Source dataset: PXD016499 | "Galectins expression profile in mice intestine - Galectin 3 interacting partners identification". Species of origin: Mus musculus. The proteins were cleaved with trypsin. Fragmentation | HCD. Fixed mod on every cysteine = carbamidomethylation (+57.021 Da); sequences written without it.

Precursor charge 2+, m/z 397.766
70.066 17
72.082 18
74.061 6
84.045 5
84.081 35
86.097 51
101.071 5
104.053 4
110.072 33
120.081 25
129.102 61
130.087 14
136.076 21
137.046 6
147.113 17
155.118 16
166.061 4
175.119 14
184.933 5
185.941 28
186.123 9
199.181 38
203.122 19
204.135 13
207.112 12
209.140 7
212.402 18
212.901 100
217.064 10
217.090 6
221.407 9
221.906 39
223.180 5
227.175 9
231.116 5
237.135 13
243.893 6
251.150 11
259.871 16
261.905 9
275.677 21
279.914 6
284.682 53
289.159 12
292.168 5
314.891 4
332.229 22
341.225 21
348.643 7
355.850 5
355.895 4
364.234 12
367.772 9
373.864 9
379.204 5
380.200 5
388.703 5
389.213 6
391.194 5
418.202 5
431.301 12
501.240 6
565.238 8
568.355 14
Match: LLHVKGK
Posterior probability: 99%
Could also be: none
Assignments:
70.066 17 n/a
72.082 18 imm(V)
74.061 6 n/a
84.045 5 n/a
84.081 35 imm(K-NH3)
86.097 51 imm(L/I)
101.071 5 n/a
104.053 4 n/a
110.072 33 imm(H)
120.081 25 n/a
129.102 61 y1-H2O
130.087 14 y1-NH3
136.076 21 n/a
137.046 6 n/a
147.113 17 y1
155.118 16 n/a
166.061 4 n/a
175.119 14 n/a
184.933 5 n/a
185.941 28 n/a
186.123 9 y2-H2O
199.181 38 a2
203.122 19 n/a
204.135 13 y2
207.112 12 n/a
209.140 7 n/a
212.402 18 n/a
212.901 100 n/a
217.064 10 n/a
217.090 6 n/a
221.407 9 n/a
221.906 39 n/a
223.180 5 n/a
227.175 9 b2
231.116 5 n/a
237.135 13 n/a
243.893 6 n/a
251.150 11 n/a
259.871 16 n/a
261.905 9 n/a
275.677 21 n/a
279.914 6 n/a
284.682 53 y5(2+)
289.159 12 n/a
292.168 5 n/a
314.891 4 n/a
332.229 22 y3
341.225 21 y6(2+)
348.643 7 n/a
355.850 5 n/a
355.895 4 n/a
364.234 12 b3
367.772 9 n/a
373.864 9 n/a
379.204 5 n/a
380.200 5 n/a
388.703 5 n/a
389.213 6 n/a
391.194 5 n/a
418.202 5 n/a
431.301 12 y4
501.240 6 n/a
565.238 8 n/a
568.355 14 y5